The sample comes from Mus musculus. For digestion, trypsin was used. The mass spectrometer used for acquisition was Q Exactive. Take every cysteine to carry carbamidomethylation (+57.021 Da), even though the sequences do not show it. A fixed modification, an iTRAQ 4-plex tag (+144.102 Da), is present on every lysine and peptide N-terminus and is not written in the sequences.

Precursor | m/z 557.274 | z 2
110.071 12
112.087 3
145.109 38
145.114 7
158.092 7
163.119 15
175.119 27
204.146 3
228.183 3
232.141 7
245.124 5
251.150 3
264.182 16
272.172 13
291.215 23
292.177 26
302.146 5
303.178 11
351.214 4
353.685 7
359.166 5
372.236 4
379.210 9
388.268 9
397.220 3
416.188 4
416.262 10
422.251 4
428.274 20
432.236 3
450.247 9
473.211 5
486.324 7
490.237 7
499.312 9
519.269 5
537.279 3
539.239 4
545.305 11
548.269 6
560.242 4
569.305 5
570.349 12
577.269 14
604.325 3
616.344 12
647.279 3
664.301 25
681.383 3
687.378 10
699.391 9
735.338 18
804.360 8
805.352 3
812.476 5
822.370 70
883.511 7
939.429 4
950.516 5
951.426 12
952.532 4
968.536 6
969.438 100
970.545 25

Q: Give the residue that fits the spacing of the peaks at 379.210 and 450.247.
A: The interval measures 71.037 and matches alanine (A), residue mass 71.037.

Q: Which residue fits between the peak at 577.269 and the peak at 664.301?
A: The gap comes to 87.032. The residue that fits is serine (S), residue mass 87.032.

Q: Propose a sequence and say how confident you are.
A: FSASSGGGGSR
Reliability: 0.99
Lower-ranked matches: none

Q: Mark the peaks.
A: y10 at 822.370, cleaved tag at 145.109, y1 at 175.119, b1 at 292.177, y8 at 664.301, y9 at 735.338, a1 at 264.182, y7 at 577.269, b3 at 450.247, b2 at 379.210, y10-H2O at 804.360, y1-NH3 at 158.092, y6 at 490.237, parent-H2O(2+) at 548.269, y2-NH3 at 245.124, b4-H2O at 519.269, y3-NH3 at 302.146, y6-NH3 at 473.211, y4-NH3 at 359.166, a3 at 422.251, y5-NH3 at 416.188, y7-NH3 at 560.242, a2 at 351.214, b10 at 939.429, b4 at 537.279, y8-NH3 at 647.279, Imm-R-NH3 at 112.087, b3-H2O at 432.236

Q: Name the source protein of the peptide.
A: Eukaryotic translation initiation factor 4 gamma 2 (Eif4g2, Q62448), residues 13 to 23.

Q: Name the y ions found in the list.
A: y1, y6, y7, y8, y9 and y10.

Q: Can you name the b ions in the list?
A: b1, b2, b3, b4 and b10.